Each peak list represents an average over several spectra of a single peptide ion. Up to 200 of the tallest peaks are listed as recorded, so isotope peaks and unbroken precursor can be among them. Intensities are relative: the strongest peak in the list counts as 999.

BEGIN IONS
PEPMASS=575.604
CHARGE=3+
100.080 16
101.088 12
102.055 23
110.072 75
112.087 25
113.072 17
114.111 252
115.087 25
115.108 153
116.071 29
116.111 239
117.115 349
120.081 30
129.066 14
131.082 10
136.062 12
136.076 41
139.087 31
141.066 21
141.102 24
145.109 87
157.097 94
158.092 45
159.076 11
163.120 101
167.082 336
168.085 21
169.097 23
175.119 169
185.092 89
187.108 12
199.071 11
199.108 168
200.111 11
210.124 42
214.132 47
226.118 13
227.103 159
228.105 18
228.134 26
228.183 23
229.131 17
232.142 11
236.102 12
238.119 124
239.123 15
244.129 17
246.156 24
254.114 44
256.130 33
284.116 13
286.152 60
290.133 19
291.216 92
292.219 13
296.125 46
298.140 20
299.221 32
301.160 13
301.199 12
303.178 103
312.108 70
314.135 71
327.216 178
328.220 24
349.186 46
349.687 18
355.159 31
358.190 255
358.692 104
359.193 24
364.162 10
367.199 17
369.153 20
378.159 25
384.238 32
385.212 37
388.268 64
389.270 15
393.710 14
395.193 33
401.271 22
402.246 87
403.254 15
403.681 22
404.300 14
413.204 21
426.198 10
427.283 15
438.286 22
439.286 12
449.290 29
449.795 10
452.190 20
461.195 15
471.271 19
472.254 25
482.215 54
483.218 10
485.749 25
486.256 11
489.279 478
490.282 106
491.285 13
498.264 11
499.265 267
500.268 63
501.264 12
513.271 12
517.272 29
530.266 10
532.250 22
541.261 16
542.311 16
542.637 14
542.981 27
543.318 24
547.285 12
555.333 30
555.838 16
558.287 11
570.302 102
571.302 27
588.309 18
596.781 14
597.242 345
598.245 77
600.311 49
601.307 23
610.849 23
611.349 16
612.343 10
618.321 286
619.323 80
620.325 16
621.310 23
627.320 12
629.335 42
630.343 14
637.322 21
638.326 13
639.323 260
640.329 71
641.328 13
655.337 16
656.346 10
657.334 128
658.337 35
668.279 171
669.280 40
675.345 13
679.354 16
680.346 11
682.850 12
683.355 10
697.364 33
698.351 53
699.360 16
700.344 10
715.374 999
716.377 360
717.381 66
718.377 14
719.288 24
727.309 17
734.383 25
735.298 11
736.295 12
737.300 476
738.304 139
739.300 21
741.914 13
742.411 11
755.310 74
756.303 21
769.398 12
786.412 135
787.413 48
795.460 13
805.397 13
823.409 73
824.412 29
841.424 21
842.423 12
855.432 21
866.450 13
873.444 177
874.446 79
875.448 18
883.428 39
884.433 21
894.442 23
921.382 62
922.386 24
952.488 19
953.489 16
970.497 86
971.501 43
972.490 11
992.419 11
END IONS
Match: (+144.10)-S(+79.97)LGDASPSAPESVGAR
P(correct): 0.99
Also possible: none
Modified residues: an iTRAQ 4-plex tag on the N-terminus and phosphorylation on S1 | Elemental formula: C65[13C]3H114N20[15N]O29P | Share of listed intensity explained: 79% | Order not shown by the fragments: L2-G3
Peak identities:
ion	m/z
E immonium	102.055
R-NH3 immonium	112.087
tag reporter	114.111
tag reporter	115.108
tag reporter	116.111
tag reporter	117.115
internal-GA	129.066
internal-AS-CO	131.082
internal-AS-H2O	141.066
internal-AP-CO	141.102
tag ion	145.109
internal-VG	157.097
y1-NH3	158.092
internal-AS	159.076
internal-SP-H2O	167.082
internal-SP-H2O iso1	168.085
internal-AP	169.097
y1	175.119
internal-SP	185.092
internal-SV	187.108
internal-PE-CO	199.108
internal-PE-CO iso1	200.111
internal-SVG-H2O	226.118
internal-PE	227.103
internal-PE iso1	228.105
internal-VGA	228.134
y2-NH3	229.131
internal-ASP-H2O	238.119
internal-ASP-H2O iso1	239.123
internal-SVG	244.129
y2	246.156
internal-ASP	256.130
a1	284.116
y3-NH3	286.152
internal-PES-H2O	296.125
internal-APE	298.140
y3	303.178
b1	312.108
internal-PES	314.135
b2-H3PO4	327.216
b2-H3PO4 iso1	328.220
y7-H2O^2	349.186
y7-H2O^2 iso1	349.687
y7^2	358.190
y7^2 iso1	358.692
y7^2 iso2	359.193
b3-H3PO4	384.238
y8^2	393.710
y4	402.246
y4 iso1	403.254
internal-PESV	413.204
y5-H2O	471.271
y5-NH3	472.254
b3	482.215
b3 iso1	483.218
y10^2	485.749
y10^2 iso1	486.256
y5	489.279
y5 iso1	490.282
y5 iso2	491.285
b4-H3PO4	499.265
b4-H3PO4 iso1	500.268
b4-H3PO4 iso2	501.264
internal-PESVGA	541.261
b5-H3PO4	570.302
b5-H3PO4 iso1	571.302
b4	597.242
b4 iso1	598.245
y6-H2O	600.311
y6-H2O iso1	601.307
y6	618.321
y6 iso1	619.323
y6 iso2	620.325
b6-H3PO4	657.334
b6-H3PO4 iso1	658.337
b5	668.279
b5 iso1	669.280
y7-H2O	697.364
y7-NH3	698.351
y7-NH3 iso1	699.360
y7	715.374
y7 iso1	716.377
y7 iso2	717.381
y7 iso3	718.377
a6	727.309
b6-H2O	737.300
b6-H2O iso1	738.304
b6-H2O iso2	739.300
b6	755.310
b6 iso1	756.303
y8	786.412
y8 iso1	787.413
b8-H3PO4	841.424
b8-H3PO4 iso1	842.423
y9-H2O	855.432
y9	873.444
y9 iso1	874.446
y9 iso2	875.448
b8-H2O	921.382
b8-H2O iso1	922.386
y10-H2O	952.488
y10-H2O iso1	953.489
y10	970.497
y10 iso1	971.501
y10 iso2	972.490
b9-H2O	992.419

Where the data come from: The sample analysed here came from Mus musculus. Ion dissociation was performed by HCD.